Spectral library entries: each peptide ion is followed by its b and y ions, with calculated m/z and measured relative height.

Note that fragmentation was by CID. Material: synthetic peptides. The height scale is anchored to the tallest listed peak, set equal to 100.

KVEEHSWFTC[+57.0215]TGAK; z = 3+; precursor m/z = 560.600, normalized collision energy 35
179.110	1	b3++
218.150	1	y2+
228.171	2	b2+
243.632	1	b4++
268.628	1	y5++
275.171	4	y3+
312.161	9	b5++
319.152	2	y6++
355.677	13	b6++
357.213	4	b3+
376.219	5	y4+
392.687	4	y7++
448.717	19	b7++
485.726	5	y8++
486.256	7	b4+
522.251	14	b8++
529.242	16	y9++
536.250	13	y5+
572.775	4	b9++
597.772	7	y10++
623.315	28	b5+
637.297	49	y6+
662.293	12	y11++
703.314	4	b11++
710.347	11	b6+
726.814	35	y12++
767.343	49	b13++
776.348	100	y13++
784.366	85	y7+
896.426	3	b7+
970.445	16	y8+
1043.495	1	b8+
1057.477	8	y9+
1144.542	1	b9+
1194.536	1	y10+
1323.579	1	y11+
1405.620	1	b11+

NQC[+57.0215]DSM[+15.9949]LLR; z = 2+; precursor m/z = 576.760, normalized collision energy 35
175.119	11	y1+
243.109	25	b2+
288.203	13	y2+
318.181	1	y5++
375.694	1	y6++
401.287	11	y3+
403.139	12	b3+
455.710	4	y7++
518.166	7	b4+
519.739	16	y8++
548.323	10	y4+
605.198	2	b5+
635.354	14	y5+
750.381	33	y6+
752.234	3	b6+
865.318	5	b7+
910.412	100	y7+
978.402	12	b8+
1038.471	1	y8+

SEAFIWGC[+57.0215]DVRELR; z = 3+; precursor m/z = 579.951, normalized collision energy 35
175.119	1	y1+
209.126	1	y3++
217.082	14	b2+
287.177	1	y4++
288.119	12	b3+
288.203	12	y2+
336.711	3	y5++
394.225	1	y6++
417.246	3	y3+
435.187	11	b4+
474.240	3	y7++
502.751	29	y8++
548.271	13	b5+
573.347	1	y4+
595.790	69	y9++
652.332	48	y10++
661.303	1	b11++
672.415	1	y5+
725.825	43	b12++
725.867	43	y11++
734.351	6	b6+
761.385	100	y12++
787.442	1	y6+
791.372	1	b7+
825.906	1	y13++
947.473	1	y7+
951.403	1	b8+
1004.494	1	y8+
1066.430	1	b9+
1165.498	1	b10+

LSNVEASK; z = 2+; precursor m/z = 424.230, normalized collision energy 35
147.113	3	y1+
201.123	30	b2+
234.145	5	y2+
267.150	1	y5++
305.182	10	y3+
315.166	5	b3+
324.172	3	y6++
367.688	2	y7++
414.235	27	b4+
434.225	21	y4+
533.293	18	y5+
543.277	4	b5+
614.314	2	b6+
647.336	100	y6+
701.346	4	b7+
734.368	39	y7+

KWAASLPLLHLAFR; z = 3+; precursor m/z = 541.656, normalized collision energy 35
158.094	1	b2++
161.597	1	y2++
175.119	1	y1+
197.116	1	y3++
229.132	1	b4++
315.182	2	b2+
322.187	14	y2+
329.190	1	b6++
377.716	3	b7++
378.729	4	y6++
386.219	1	b3+
393.224	11	y3+
434.258	1	b8++
435.271	1	y7++
457.256	2	b4+
483.798	19	y8++
490.800	1	b9++
506.309	15	y4+
544.288	1	b5+
559.329	7	b10++
583.856	3	y10++
615.872	8	b11++
619.374	13	y11++
643.367	17	y5+
651.390	3	b12++
654.893	48	y12++
657.372	7	b6+
747.933	100	y13++
754.425	1	b7+
756.452	5	y6+
867.509	6	b8+
869.536	3	y7+
966.588	17	y8+
980.593	6	b9+
1079.672	1	y9+
1117.652	1	b10+
1166.704	1	y10+
1237.742	1	y11+
1308.779	1	y12+

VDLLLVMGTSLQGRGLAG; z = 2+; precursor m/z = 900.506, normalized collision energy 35
260.160	1	y3+
317.182	3	y4+
328.187	2	b3+
441.271	4	b4+
473.283	4	y5+
480.267	1	y10++
530.305	33	y6+
554.355	16	b5+
574.298	1	y12++
653.423	15	b6+
658.363	14	y7+
680.374	3	y14++
742.419	18	b14++
770.929	43	b15++
771.447	62	y8+
784.464	29	b7+
793.458	4	y16++
841.485	28	b8+
858.479	18	y9+
862.990	100	b17++
942.533	8	b9+
959.527	7	y10+
1016.548	28	y11+
1029.565	5	b10+
1142.649	4	b11+
1147.589	19	y12+
1246.657	16	y13+
1270.708	15	b12+
1327.729	4	b13+
1359.741	3	y14+
1472.825	1	y15+
1483.830	14	b14+
1540.852	4	b15+
1585.909	1	y16+
1653.936	1	b16+

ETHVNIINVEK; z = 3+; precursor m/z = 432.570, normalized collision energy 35
147.113	1	y1+
231.098	1	b2+
234.116	1	b4++
245.137	4	y4++
276.155	1	y2+
291.138	1	b5++
301.679	6	y5++
347.680	1	b6++
358.221	3	y6++
368.156	1	b3+
375.224	6	y3+
404.222	6	b7++
415.243	3	y7++
461.243	1	b8++
464.777	1	y8++
467.225	1	b4+
489.267	100	y4+
510.777	1	b9++
575.299	1	b10++
581.268	1	b5+
583.830	1	y10++
602.351	18	y5+
694.352	4	b6+
715.435	1	y6+
807.436	1	b7+
829.478	1	y7+

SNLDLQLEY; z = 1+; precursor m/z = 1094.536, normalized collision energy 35
311.124	1	y2+
315.166	1	b3+
424.208	1	y3+
430.193	3	b4+
543.277	10	b5+
552.266	13	y4+
665.350	4	y5+
671.336	28	b6+
780.377	1	y6+
784.420	64	b7+
893.461	4	y7+
913.463	100	b8+
1007.504	1	y8+

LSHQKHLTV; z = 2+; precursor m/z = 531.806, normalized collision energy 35
201.123	3	b2+
219.134	11	y2+
235.142	1	y4++
299.190	1	y5++
332.218	3	y3+
338.182	7	b3+
363.219	1	y6++
366.201	3	b6++
422.743	53	b7++
431.748	100	y7++
466.241	13	b4+
469.277	13	y4+
473.267	79	b8++
475.264	24	y8++
594.336	9	b5+
597.372	10	y5+
725.430	13	y6+
731.395	3	b6+
844.479	21	b7+
862.489	2	y7+
949.521	1	y8+

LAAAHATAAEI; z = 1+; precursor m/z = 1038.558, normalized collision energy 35
464.262	7	b5+
535.299	15	b6+
636.346	17	b7+
707.383	30	b8+
712.362	7	y7+
778.421	64	b9+
783.400	9	y8+
854.437	7	y9+
907.463	100	b10+
925.474	8	y10+